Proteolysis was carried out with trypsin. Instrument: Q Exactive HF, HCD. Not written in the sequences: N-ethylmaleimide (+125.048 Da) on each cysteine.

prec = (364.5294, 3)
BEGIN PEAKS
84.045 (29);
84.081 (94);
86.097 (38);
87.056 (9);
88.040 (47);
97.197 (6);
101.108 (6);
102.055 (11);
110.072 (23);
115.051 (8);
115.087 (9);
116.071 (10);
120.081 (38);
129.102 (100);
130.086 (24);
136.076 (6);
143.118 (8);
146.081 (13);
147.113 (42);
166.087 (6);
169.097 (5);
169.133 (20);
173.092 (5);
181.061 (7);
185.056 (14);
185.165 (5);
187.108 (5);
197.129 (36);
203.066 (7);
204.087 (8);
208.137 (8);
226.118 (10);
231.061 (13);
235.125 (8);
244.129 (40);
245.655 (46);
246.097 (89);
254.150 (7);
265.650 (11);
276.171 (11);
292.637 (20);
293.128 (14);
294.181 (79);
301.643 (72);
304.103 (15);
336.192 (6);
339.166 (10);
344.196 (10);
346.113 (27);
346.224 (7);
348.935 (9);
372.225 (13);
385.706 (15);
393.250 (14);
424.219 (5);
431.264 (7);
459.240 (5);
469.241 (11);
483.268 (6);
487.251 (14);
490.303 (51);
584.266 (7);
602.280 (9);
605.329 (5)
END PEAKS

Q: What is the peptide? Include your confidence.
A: DDKKDPVFK
Chance of being right: 0.99

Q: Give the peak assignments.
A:
Imm-K-NH3: 84.081
a1: 88.040
Imm-K: 101.108
Imm-F: 120.081
y1-H2O: 129.102
y1-NH3: 130.086
y1: 147.113
y3++: 197.129
a2: 203.066
b2: 231.061
b4-H2O++: 235.125
b4++: 244.129
y4++: 245.655
y2-H2O: 276.171
b5-H2O++: 292.637
b5-NH3++: 293.128
y2: 294.181
b5++: 301.643
internal-PVF: 344.196
internal-DKK: 372.225
y3: 393.250
y7++: 431.264
b4-H2O: 469.241
b4: 487.251
y4: 490.303
b5-H2O: 584.266
b5: 602.280
y5: 605.329